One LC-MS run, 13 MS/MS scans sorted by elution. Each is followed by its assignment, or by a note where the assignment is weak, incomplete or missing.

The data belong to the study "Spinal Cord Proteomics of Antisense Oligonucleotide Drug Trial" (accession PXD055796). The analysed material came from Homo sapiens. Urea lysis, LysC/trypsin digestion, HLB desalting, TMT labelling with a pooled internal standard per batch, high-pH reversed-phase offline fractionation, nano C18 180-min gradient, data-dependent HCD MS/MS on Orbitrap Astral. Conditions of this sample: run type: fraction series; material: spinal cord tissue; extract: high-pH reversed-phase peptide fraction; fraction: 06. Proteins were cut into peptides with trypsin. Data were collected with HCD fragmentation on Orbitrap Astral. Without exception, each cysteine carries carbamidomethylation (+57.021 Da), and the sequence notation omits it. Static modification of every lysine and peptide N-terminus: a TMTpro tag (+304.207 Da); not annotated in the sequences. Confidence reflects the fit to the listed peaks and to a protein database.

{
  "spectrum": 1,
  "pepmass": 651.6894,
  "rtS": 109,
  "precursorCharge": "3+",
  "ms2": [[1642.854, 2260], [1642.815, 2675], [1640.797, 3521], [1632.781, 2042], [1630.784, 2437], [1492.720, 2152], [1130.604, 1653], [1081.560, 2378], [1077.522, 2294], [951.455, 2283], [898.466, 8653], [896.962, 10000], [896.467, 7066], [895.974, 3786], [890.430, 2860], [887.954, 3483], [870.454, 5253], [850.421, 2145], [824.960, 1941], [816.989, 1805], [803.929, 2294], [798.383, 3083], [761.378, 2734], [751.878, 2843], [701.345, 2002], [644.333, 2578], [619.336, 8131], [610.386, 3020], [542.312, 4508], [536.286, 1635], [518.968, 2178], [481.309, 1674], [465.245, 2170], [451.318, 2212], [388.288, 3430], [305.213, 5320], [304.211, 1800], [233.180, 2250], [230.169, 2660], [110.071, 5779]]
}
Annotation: {"451.318": "y1", "870.454": "y4", "465.245": "b1", "536.286": "b2", "542.312": "b4++", "751.878": "b7++", "305.213": "cleaved tag"}
Sequence: CAKDCVCK (good)
Share of listed intensity explained: 18% | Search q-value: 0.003 | Protein: Metallothionein-3 (MT3, P25713) | Species: Homo sapiens

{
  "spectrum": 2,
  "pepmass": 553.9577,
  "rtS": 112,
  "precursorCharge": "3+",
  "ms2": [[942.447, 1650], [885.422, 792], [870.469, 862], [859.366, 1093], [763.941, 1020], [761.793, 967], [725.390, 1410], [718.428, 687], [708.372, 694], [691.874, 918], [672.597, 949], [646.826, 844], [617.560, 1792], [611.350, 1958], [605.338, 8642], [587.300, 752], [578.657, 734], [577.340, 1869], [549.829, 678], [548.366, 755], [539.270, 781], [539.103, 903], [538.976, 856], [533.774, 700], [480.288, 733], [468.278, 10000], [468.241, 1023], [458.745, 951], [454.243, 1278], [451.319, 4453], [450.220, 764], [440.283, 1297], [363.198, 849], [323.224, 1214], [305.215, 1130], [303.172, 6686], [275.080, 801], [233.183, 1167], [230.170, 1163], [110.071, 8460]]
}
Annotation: {"451.319": "y1", "611.350": "y2", "725.390": "y3", "363.198": "y3++", "885.422": "y4", "942.447": "y5", "468.278": "b1", "605.338": "b2", "303.172": "b2++", "718.428": "b3", "468.241": "b5++", "708.372": "y3-NH3", "440.283": "a1", "577.340": "a2", "275.080": "int. CN", "110.071": "imm(H)", "305.215": "cleaved tag"}
Sequence: YHLGCNCK (firm)
Share of listed intensity explained: 71% | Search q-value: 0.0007 | Protein: Metalloproteinase inhibitor 3 (TIMP3, P35625) | Species: Homo sapiens

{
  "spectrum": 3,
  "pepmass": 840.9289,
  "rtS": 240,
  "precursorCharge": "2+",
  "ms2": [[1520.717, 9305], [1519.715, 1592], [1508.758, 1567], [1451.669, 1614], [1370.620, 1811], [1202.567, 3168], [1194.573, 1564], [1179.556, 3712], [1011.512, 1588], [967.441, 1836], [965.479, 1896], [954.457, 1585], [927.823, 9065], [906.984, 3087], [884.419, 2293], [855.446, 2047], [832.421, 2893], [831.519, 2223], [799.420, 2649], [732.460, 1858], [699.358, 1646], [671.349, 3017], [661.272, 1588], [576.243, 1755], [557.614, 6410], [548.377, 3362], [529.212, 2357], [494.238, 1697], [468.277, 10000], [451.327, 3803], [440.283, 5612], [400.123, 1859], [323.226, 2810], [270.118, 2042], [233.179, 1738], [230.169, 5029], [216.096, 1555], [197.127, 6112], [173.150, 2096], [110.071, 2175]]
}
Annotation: {"451.327": "y1", "468.277": "b1", "699.358": "b3", "884.419": "b5", "965.479": "y5-NH3", "440.283": "a1", "671.349": "a3", "832.421": "prec-NH3++"}
Sequence: YACQGCWK (firm)
Share of listed intensity explained: 25% | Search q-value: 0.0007 | Protein: Zinc finger and SCAN domain-containing protein 18 (ZSCAN18, Q8TBC5) | Species: Homo sapiens

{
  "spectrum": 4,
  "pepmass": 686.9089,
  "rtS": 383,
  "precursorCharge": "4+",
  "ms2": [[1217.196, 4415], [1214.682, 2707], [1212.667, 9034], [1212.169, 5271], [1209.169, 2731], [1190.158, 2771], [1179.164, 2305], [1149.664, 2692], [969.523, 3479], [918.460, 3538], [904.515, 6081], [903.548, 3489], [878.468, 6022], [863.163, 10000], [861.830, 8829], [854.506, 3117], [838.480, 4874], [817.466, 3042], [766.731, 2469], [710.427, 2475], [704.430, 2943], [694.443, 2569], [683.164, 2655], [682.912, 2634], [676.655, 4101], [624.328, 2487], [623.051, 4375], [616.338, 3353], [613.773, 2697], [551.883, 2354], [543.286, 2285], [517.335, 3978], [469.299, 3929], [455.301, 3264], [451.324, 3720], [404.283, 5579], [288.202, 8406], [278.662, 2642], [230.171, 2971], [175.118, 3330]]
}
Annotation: {"175.118": "y1", "288.202": "y2", "616.338": "y5", "878.468": "y7", "904.515": "y13++", "469.299": "b3++", "623.051": "b9+++", "710.427": "b11+++"}
Sequence: AKEPTKLADVYQAELR (good)
Share of listed intensity explained: 24% | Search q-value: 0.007 | Protein: Glial fibrillary acidic protein (GFAP, P14136) | Species: Homo sapiens

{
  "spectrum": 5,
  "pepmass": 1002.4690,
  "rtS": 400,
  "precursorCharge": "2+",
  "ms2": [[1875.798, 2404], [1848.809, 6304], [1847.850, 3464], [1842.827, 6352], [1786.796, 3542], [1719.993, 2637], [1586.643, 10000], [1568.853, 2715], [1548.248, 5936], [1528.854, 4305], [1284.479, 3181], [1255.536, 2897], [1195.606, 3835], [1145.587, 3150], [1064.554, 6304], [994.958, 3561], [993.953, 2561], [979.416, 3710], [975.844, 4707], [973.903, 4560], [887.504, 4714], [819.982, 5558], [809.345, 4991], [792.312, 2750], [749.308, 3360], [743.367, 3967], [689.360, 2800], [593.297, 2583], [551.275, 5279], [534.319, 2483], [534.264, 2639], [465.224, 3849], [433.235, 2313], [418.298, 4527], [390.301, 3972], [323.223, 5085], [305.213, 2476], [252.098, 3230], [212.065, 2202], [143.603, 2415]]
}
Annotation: {"809.345": "y7", "1586.643": "y14", "418.298": "b1", "1064.554": "b7", "1195.606": "b8", "792.312": "y7-NH3", "390.301": "a1", "993.953": "prec-NH3++"}
Sequence: LGACQMVMCGTGMQR (tentative)

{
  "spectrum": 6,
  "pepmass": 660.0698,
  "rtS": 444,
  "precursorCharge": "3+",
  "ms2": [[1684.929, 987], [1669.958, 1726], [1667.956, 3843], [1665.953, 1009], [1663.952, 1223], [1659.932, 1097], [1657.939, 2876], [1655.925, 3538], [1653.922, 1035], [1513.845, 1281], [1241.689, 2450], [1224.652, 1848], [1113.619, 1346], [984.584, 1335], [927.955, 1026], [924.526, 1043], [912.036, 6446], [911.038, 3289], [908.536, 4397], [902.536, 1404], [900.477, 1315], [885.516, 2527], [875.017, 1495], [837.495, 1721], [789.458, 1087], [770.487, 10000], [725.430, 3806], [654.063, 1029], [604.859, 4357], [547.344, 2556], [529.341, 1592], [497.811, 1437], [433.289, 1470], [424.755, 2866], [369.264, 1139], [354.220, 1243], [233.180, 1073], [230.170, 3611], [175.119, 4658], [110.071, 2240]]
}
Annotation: {"175.119": "y1", "529.341": "y4", "770.487": "y6", "885.516": "y7", "984.584": "y8", "1113.619": "y9", "1241.689": "y10", "369.264": "b1++", "433.289": "b2++", "497.811": "b3++", "547.344": "b4++", "604.859": "b5++", "725.430": "b7++", "789.458": "b8++", "902.536": "b10++", "1224.652": "y10-NH3", "837.495": "b9-NH3++", "654.063": "prec-H2O+++"}
Sequence: KQEVDLQQLIR (firm)
Share of listed intensity explained: 48% | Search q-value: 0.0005 | Protein: Gasdermin-E (GSDME, O60443) | Species: Homo sapiens

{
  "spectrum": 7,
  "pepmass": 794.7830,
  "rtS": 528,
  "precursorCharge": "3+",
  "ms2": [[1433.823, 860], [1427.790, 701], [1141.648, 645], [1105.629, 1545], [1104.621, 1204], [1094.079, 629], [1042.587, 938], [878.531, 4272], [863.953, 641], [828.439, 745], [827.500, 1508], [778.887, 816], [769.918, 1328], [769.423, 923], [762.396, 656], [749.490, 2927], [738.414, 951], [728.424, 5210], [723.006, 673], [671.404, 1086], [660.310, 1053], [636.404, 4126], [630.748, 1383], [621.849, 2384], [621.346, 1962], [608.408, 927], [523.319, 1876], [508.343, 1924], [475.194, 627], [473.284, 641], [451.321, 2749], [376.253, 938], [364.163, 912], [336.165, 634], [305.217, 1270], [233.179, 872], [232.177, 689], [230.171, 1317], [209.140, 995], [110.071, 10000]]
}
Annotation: {"451.321": "y1", "508.343": "y2", "671.404": "y3", "728.424": "y4", "827.500": "y5", "1042.587": "y7", "1141.648": "y8", "376.253": "b1", "523.319": "b2", "636.404": "b3", "749.490": "b4", "878.531": "b5", "1104.621": "b7", "621.346": "b8++", "769.423": "b11-H2O++", "769.918": "b11-NH3++", "608.408": "a3", "364.163": "int. PEH", "110.071": "imm(H)", "305.217": "cleaved tag", "621.849": "b8++ M+1", "1105.629": "b7 M+1"}
Sequence: AFLIEPEHVNTVGYGK (firm)
Share of listed intensity explained: 77% | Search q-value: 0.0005 | Protein: Deubiquitinating protein VCPIP1 (VCPIP1, Q96JH7) | Species: Homo sapiens

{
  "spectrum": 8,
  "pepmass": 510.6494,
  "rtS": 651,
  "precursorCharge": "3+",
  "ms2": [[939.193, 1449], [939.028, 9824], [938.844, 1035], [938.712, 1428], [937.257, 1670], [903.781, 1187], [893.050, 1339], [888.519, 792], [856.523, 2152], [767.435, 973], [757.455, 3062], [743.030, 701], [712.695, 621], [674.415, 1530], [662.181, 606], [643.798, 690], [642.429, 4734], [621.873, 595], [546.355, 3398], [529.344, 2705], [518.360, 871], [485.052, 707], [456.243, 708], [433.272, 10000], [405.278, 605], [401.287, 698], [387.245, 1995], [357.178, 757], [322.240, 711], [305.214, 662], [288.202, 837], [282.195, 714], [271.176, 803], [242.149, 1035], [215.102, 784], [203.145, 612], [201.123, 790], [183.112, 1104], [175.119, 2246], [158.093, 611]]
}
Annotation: {"175.119": "y1", "288.202": "y2", "401.287": "y3", "529.344": "y4", "642.429": "y5", "757.455": "y6", "856.523": "y7", "433.272": "b1", "546.355": "b2", "674.415": "b3", "158.093": "y1-NH3", "271.176": "y2-NH3", "405.278": "a1", "518.360": "a2", "215.102": "int. VD", "242.149": "int. LQ", "357.178": "int. DLQ", "456.243": "int. LQVD", "305.214": "cleaved tag"}
Sequence: QLQVDLQILR (firm)
Share of listed intensity explained: 56% | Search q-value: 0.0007 | Protein: Microtubule-actin cross-linking factor 1, isoforms 1/2/3/4/5 (MACF1, Q9UPN3) | Species: Homo sapiens

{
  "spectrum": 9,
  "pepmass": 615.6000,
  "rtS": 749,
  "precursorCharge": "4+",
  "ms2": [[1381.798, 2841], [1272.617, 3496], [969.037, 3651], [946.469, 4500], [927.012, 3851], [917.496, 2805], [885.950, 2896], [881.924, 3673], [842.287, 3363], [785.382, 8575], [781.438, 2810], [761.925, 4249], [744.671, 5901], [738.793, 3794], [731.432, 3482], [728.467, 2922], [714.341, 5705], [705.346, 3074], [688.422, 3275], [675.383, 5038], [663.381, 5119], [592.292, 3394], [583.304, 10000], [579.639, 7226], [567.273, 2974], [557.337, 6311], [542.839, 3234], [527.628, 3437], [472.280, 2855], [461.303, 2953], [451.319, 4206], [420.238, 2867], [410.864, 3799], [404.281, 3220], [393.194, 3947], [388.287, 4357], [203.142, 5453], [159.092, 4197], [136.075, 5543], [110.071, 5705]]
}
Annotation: {"675.383": "y9++", "420.238": "b1", "583.304": "b2", "714.341": "b3", "785.382": "b4", "136.075": "imm(Y)"}
Sequence: DYMAVLIKDDGTLQLR (good)
Share of listed intensity explained: 22% | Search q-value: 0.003 | Protein: Contactin-associated protein 1 (CNTNAP1, P78357) | Species: Homo sapiens

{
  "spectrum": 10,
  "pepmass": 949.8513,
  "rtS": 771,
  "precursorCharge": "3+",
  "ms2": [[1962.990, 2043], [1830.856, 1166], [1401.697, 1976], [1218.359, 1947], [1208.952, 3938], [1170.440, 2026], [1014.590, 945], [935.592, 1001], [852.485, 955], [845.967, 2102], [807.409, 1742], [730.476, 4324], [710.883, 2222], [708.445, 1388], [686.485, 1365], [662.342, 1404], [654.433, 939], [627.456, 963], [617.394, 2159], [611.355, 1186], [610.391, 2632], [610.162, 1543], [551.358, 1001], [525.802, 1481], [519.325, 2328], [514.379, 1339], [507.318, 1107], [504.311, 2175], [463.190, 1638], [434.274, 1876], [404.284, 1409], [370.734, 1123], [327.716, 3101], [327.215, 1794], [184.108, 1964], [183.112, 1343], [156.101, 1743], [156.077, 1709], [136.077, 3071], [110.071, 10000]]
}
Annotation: {"627.456": "y5", "504.311": "b3", "617.394": "b4", "730.476": "b5", "434.274": "b6++", "519.325": "b8++", "1962.990": "y18-H2O", "110.071": "imm(H)", "136.077": "imm(Y)"}
Sequence: AAGIIHLGATSCYVGDNTDLIILR (good)
Share of listed intensity explained: 36% | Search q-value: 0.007 | Protein: Adenylosuccinate lyase (ADSL, P30566) | Species: Homo sapiens

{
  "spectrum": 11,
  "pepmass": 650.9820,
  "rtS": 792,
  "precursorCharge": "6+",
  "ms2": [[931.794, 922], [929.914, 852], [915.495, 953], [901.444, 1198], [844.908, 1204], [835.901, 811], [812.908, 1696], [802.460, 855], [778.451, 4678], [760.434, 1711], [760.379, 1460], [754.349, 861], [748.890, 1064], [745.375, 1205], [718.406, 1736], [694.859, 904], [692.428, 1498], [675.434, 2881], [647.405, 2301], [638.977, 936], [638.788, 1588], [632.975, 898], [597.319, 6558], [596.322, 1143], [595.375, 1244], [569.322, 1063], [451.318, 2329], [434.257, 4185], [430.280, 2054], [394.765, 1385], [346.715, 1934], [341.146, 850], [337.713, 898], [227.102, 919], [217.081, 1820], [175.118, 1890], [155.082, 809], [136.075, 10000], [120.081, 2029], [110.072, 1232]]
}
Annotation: {"175.118": "y1", "638.788": "y10++", "844.908": "y14++", "901.444": "y15++", "434.257": "b1", "597.319": "b2", "760.379": "b3", "929.914": "b13++", "915.495": "y8-CH4SO", "812.908": "y14-CH4SO++", "835.901": "y14-H2O++", "569.322": "a2", "217.081": "int. SE", "110.072": "imm(H)", "136.075": "imm(Y)"}
Sequence: EYYSEADASHCIQQILEAVLHCHQM[+15.9949]GVVHR (good)
Share of listed intensity explained: 49% | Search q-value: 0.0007

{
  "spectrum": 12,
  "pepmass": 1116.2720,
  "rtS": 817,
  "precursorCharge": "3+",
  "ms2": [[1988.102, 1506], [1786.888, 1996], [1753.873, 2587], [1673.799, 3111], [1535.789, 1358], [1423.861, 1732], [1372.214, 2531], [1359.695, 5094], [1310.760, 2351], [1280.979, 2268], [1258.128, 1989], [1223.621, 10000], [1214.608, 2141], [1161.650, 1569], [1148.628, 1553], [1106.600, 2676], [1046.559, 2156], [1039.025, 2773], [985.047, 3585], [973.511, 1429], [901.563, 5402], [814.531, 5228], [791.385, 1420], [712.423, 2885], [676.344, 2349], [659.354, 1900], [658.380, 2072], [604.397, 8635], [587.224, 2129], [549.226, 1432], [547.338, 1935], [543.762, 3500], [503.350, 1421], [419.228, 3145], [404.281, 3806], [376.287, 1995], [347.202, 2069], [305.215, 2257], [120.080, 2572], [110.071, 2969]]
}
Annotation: {"676.344": "y5", "1046.559": "y9", "1359.695": "y12", "1673.799": "y15", "1786.888": "y16", "1223.621": "y22++", "1372.214": "y25++", "404.281": "b1", "503.350": "b2", "604.397": "b3", "814.531": "b5", "901.563": "b6", "1310.760": "b10", "1423.861": "b11", "1988.102": "b16", "1214.608": "y22-H2O++", "1258.128": "y23-H2O++", "376.287": "a1", "110.071": "imm(H)", "305.215": "cleaved tag"}
Sequence: VVTPLSPPTNLHLEANPDTGVLTVSWER (good)
Share of listed intensity explained: 60% | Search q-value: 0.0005 | Protein: Fibronectin (FN1, P02751) | Species: Homo sapiens

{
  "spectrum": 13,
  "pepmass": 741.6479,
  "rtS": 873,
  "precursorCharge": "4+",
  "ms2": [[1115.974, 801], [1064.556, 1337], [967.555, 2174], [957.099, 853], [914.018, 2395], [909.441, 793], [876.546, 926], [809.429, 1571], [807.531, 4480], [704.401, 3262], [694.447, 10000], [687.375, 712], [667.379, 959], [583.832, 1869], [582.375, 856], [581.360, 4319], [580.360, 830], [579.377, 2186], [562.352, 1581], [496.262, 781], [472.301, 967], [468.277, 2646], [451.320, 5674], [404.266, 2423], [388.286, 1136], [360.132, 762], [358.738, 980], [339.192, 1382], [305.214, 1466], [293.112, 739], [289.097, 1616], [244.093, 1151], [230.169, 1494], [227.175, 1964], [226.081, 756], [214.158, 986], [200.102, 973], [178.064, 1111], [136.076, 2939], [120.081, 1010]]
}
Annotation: {"451.320": "y1", "579.377": "y2", "809.429": "y4", "468.277": "b1", "581.360": "b2", "694.447": "b3", "807.531": "b4", "967.555": "b5", "562.352": "y2-NH3", "339.192": "y3-NH3++", "200.102": "int. QA", "226.081": "int. EN-H2O", "227.175": "int. LL", "244.093": "int. EN", "289.097": "int. CQ", "293.112": "int. YE", "360.132": "int. CQA", "136.076": "imm(Y)", "305.214": "cleaved tag"}
Sequence: YLLLCQAQLLVYENEDDQK (good)
Share of listed intensity explained: 65% | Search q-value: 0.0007 | Protein: Pleckstrin homology domain-containing family O member 2 (PLEKHO2, Q8TD55) | Species: Homo sapiens